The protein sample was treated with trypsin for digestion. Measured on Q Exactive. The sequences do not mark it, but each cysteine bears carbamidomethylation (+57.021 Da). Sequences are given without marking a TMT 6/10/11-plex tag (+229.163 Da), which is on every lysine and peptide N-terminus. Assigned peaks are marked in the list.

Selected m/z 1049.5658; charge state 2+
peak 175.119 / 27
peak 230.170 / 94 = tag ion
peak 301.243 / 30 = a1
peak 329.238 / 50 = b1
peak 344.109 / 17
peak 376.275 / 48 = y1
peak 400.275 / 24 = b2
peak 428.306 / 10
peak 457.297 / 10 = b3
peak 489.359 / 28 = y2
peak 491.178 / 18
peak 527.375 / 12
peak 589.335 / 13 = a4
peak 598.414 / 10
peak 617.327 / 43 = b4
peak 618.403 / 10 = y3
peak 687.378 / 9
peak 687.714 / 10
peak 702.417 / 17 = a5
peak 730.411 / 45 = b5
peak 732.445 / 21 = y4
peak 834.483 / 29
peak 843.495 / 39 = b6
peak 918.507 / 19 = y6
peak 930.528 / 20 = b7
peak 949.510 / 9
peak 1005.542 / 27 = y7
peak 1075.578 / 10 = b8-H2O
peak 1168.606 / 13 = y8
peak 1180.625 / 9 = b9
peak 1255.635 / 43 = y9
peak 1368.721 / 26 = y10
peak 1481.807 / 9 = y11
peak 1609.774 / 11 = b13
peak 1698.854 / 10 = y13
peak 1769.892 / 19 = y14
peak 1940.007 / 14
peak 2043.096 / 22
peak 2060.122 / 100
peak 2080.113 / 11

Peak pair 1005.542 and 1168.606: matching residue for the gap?
The spacing comes out at 163.064. That corresponds to tyrosine (Y), residue mass 163.063.

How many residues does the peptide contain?
15 residues in total.

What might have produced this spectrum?
1. VAGCIISYSGENELK (0.99)

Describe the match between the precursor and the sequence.
theoretical_mz=1049.5664; error=-0.5 ppm.